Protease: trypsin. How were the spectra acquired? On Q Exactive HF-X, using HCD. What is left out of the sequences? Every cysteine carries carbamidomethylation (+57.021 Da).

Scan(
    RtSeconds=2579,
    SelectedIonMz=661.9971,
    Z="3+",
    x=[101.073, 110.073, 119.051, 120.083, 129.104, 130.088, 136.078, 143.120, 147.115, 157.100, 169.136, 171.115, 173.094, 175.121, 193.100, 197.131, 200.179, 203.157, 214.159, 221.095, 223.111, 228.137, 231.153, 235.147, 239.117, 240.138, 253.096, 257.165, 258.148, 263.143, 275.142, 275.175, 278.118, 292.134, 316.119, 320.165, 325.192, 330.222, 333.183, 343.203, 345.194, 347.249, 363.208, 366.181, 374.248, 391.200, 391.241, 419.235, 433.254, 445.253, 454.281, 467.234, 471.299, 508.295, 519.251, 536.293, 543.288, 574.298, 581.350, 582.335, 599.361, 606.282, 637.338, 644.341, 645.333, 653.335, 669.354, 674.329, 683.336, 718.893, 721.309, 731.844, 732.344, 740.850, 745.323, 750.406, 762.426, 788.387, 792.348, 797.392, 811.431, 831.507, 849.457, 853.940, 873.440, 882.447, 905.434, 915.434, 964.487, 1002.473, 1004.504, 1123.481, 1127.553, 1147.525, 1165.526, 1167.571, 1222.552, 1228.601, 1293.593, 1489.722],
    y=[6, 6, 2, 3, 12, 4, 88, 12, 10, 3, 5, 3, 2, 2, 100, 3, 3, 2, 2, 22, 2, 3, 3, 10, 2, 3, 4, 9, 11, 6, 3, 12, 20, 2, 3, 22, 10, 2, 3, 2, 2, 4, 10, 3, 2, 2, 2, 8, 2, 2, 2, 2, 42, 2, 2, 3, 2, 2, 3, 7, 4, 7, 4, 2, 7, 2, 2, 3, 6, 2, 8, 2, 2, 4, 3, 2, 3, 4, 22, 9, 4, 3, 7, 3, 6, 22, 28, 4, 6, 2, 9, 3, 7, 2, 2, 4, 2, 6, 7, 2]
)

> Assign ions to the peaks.
101.073 [imm Q] | 110.073 [imm H] | 129.104 [y(1)-H2O] | 130.088 [y(1)-NH3] | 136.078 [imm Y] | 143.120 [internal-GI-CO] | 147.115 [y(1)] | 169.136 [internal-PV-CO] | 171.115 [internal-GI] | 193.100 [a(2)] | 197.131 [internal-PV] | 221.095 [b(2)] | 228.137 [internal-VQ] | 239.117 [internal-HT] | 253.096 [internal-N[Deamidated]H] | 257.165 [y(2)-H2O] | 258.148 [y(2)-NH3] | 275.175 [y(2)] | 278.118 [b(3)] | 292.134 [internal-YQ] | 325.192 [internal-QPV] | 363.208 [a(4)] | 366.181 [internal-IN[Deamidated]H] | 374.248 [y(3)] | 391.200 [b(4)] | 467.234 [internal-IN[Deamidated]HT] | 471.299 [y(4)] | 582.335 [y(5)-NH3] | 599.361 [y(5)] | 674.329 [y(11)-H2O^2] | 683.336 [y(11)^2] | 731.844 [y(12)-H2O^2] | 732.344 [y(12)-H2O^2 M+1] | 740.850 [y(12)^2] | 762.426 [y(6)] | 788.387 [y(13)-H2O^2] | 797.392 [y(13)^2] | 849.457 [y(7)] | 853.940 [y(14)^2] | 873.440 [y(15)-H2O^2] | 882.447 [y(15)^2] | 964.487 [y(8)] | 1127.553 [y(9)] | 1222.552 [b(11)] | 1228.601 [y(10)]

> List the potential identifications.
GYGIIN[Deamidated]HTYDSYQPVQK
How sure: high
Other contenders: none found

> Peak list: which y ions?
y1, y2, y3, y4, y5, y6, y7, y8, y9, y10, y11, y12, y13, y14 and y15.

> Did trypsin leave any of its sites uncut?
There are none.